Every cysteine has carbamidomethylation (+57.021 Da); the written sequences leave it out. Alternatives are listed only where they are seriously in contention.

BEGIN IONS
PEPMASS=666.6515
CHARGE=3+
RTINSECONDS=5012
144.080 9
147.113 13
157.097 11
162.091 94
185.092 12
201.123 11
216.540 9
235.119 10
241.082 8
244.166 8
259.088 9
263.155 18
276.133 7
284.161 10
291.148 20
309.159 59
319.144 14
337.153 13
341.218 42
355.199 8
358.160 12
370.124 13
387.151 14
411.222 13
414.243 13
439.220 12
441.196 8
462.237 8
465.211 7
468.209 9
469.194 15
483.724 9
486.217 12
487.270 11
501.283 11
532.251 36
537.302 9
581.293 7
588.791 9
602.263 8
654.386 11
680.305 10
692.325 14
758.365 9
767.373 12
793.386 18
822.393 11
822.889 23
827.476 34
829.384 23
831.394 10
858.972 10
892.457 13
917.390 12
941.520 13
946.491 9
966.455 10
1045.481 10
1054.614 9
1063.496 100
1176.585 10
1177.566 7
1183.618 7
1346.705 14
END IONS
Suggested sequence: [Acetyl]-FFQEEVIPHHTEWEK
Conf.: 80%
Annotated peaks: 147.113 [y1]; 462.237 [y3]; 692.325 [y5]; 829.384 [y6]; 966.455 [y7]; 483.724 [y7(2+)]; 1063.496 [y8]; 532.251 [y8(2+)]; 1176.585 [y9]; 588.791 [y9(2+)]; 767.373 [y12(2+)]; 831.394 [y13(2+)]; 337.153 [b2]; 465.211 [b3]; 1045.481 [y8-H2O]; 758.365 [y12-H2O(2+)]; 822.393 [y13-H2O(2+)]; 822.889 [y13-NH3(2+)]; 319.144 [b2-H2O]; 162.091 [a1]; 309.159 [a2]; 235.119 [int PH]; 276.133 [int FQ]; 358.160 [int EEV]; 387.151 [int QEE]; 486.217 [int QEEV]

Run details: Source species: Mus musculus. Recorded for this sample: strain: C57BL/6; material: jejunum enterocytes. Proteins were digested with trypsin. Fragmentation mode: HCD.